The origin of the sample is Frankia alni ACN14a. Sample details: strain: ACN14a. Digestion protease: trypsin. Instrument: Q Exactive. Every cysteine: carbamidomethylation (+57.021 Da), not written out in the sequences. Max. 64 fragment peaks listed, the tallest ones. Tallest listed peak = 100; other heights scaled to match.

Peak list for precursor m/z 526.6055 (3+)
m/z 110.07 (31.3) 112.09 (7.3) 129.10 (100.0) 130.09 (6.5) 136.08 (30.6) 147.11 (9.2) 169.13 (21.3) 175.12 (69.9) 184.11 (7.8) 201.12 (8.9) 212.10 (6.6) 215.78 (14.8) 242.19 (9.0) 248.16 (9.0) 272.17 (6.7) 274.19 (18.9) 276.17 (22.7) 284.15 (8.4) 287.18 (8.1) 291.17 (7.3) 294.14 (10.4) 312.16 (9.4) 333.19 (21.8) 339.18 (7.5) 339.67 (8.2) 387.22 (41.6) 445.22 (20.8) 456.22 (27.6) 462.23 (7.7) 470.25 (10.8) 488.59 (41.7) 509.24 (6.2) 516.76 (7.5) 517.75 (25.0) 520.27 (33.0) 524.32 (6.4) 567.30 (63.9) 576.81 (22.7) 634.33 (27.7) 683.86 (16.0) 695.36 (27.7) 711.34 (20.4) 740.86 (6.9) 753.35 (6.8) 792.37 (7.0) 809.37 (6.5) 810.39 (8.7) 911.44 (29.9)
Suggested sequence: NPVDLKTDQPHSAR, 99%
Modified residues: none
Error: -0.7 ppm
Bond coverage: 12 of 13
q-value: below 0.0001
From protein: Methyltransferase (FRAAL2957, Q0RLK3)
Residues: 23-36
Order taken from the database: S12-A13
Annotated peaks:
| m/z | ion |
|---|---|
| 110.07 | imm. H |
| 112.09 | imm. R-NH3 |
| 175.12 | y1 |
| 184.11 | a2 |
| 212.10 | b2 |
| 242.19 | internal LK |
| 284.15 | y5²⁺ |
| 294.14 | b3-NH3 |
| 312.16 | internal PVD |
| 333.19 | y3 |
| 339.18 | y6-H2O²⁺ |
| 339.67 | y6-NH3²⁺ |
| 456.22 | y8²⁺ |
| 470.25 | y4 |
| 488.59 | y13³⁺ |
| 520.27 | y9²⁺ |
| 567.30 | y5 |
| 576.81 | y10²⁺ |
| 634.33 | y11²⁺ |
| 683.86 | y12²⁺ |
| 695.36 | y6 |
| 792.37 | y7-H2O |
| 810.39 | y7 |
| 911.44 | y8 |